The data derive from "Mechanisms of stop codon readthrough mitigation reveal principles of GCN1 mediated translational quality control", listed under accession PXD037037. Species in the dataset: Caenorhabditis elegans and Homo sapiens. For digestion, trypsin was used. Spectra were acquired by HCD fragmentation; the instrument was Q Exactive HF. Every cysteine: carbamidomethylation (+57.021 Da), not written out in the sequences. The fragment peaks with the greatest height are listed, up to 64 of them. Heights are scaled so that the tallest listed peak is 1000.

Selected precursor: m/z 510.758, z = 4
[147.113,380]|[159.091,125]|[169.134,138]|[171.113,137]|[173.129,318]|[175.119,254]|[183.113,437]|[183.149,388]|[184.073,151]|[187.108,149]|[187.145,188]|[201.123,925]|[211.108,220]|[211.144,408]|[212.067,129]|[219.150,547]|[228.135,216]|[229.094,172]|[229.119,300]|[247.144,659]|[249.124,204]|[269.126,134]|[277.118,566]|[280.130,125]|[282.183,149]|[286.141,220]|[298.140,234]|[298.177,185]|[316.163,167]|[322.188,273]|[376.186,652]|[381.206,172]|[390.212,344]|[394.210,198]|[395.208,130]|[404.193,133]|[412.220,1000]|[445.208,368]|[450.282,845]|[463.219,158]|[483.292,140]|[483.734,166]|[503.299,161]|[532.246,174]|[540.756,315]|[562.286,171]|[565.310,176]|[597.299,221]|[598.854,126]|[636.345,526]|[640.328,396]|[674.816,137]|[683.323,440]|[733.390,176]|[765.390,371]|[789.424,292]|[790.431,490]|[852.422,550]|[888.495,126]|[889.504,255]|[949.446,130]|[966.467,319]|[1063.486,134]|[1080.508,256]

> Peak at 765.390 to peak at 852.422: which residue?
Observed difference: 87.032. Matching residue: serine (S). Residue mass: 87.032.

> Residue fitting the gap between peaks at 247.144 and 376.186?
The separation is 129.042, consistent with glutamate (E) at residue mass 129.043.

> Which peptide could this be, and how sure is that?
VFEVSLGDLNNSEADFRK 0.98

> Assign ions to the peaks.
147.113 = y1 +K, 450.282 = y3 +FR, 565.310 = y4 +D, 636.345 = y5 +A, 765.390 = y6 +E, 852.422 = y7 +S, 966.467 = y8 +N, 483.734 = y8++, 1080.508 = y9 +N, 540.756 = y9++, 597.299 = y10++ +L, 683.323 = y12++ +GD, 247.144 = b2 +VF, 376.186 = b3 +E, 562.286 = b5 +VS, 949.446 = y8-NH3, 1063.486 = y9-NH3, 532.246 = y9-NH3++, 674.816 = y12-NH3++, 219.150 = a2, 286.141 = int. LGD, 463.219 = int. FEVS

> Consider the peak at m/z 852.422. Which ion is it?
m/z 852.422 represents y7, namely the last 7 residues (SEADFRK), charge 1+.

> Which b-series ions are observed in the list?
b2, b3 and b5.

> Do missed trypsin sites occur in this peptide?
1 skipped, after R17.